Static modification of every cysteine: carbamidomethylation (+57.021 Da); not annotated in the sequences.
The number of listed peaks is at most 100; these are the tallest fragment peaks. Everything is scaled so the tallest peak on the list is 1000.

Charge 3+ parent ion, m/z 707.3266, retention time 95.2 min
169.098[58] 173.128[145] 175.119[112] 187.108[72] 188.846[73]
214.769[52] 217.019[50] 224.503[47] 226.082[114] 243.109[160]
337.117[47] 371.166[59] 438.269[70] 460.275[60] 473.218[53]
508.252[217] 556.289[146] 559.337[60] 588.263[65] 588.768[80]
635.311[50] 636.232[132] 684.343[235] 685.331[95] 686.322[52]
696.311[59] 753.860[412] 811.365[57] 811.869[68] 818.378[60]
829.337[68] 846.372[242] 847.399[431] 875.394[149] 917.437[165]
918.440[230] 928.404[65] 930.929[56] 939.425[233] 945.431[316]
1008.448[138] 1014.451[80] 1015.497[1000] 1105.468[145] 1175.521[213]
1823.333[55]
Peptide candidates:
  NQQQDPLVCPAYQAYFR, carrying a sodium ion in place of a proton (+21.982 Da) at an undetermined site (prob. 0.90)
Marked peaks: 175.119 is y1, 556.289 is y4, 684.343 is y5, 847.399 is y6, 918.440 is y7, 1015.497 is y8, 508.252 is y8^2, 1175.521 is y9, 588.263 is y9^2, 811.365 is y13^2, 875.394 is y14^2, 939.425 is y15^2, 243.109 is b2, 371.166 is b3, 636.232 is b5, 846.372 is b7, 945.431 is b8, 1105.468 is b9, 930.929 is y15-NH3^2, 226.082 is b2-NH3, 829.337 is b7-NH3, 928.404 is b8-NH3, 818.378 is a7, 917.437 is a8, 169.098 is int. PA, 588.768 is y9^2 iso1, 811.869 is y13^2 iso1

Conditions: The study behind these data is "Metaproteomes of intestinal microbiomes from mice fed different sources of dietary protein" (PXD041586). Fecal pellets bead-beaten in SDT buffer, FASP with trypsin digestion; 600 ng peptides on 75 cm C18 EASY-Spray column, 140-min gradient, Q Exactive HF data-dependent acquisition; spectral counting. Sample details: strain: C57BL/6J; material: feces; treatment: 20% casein protein diet. Proteins were cut into peptides with trypsin. For these measurements the instrument was Q Exactive HF and fragmentation was done by HCD.